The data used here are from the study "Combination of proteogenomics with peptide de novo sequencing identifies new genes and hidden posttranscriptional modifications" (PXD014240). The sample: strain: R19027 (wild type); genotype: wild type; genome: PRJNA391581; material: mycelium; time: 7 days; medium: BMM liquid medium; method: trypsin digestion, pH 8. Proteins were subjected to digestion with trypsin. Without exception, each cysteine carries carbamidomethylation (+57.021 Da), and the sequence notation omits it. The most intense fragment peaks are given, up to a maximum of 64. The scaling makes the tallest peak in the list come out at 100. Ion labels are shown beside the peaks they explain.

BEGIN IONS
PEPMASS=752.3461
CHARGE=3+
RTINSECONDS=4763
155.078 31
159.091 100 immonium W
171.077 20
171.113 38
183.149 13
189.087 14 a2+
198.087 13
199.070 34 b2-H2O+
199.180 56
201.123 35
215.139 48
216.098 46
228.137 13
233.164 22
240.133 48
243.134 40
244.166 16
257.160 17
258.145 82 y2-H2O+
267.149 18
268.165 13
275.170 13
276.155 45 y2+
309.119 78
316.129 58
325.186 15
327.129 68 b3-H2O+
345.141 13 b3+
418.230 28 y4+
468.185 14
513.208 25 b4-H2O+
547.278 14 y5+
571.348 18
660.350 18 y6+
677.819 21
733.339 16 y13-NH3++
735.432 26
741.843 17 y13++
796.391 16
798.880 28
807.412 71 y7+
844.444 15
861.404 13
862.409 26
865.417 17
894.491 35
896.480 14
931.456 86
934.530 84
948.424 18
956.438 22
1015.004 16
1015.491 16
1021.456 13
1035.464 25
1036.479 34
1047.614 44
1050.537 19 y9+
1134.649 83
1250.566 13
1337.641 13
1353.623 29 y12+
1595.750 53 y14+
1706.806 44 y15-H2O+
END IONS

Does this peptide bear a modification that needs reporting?
No modifications to list.

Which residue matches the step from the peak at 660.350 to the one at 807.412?
The interval measures 147.062 and matches phenylalanine (F), residue mass 147.068.

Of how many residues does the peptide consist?
Length: 19 residues.

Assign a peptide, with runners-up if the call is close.
* ESQWELEGDMDKFLEAAEK | firm
Likely also present: GISLSLAQYQALLK (2+, m/z 752.94): b2+ 171.113, y6+ 735.432, y8+ 934.530, y9+ 1047.614, y10+ 1134.649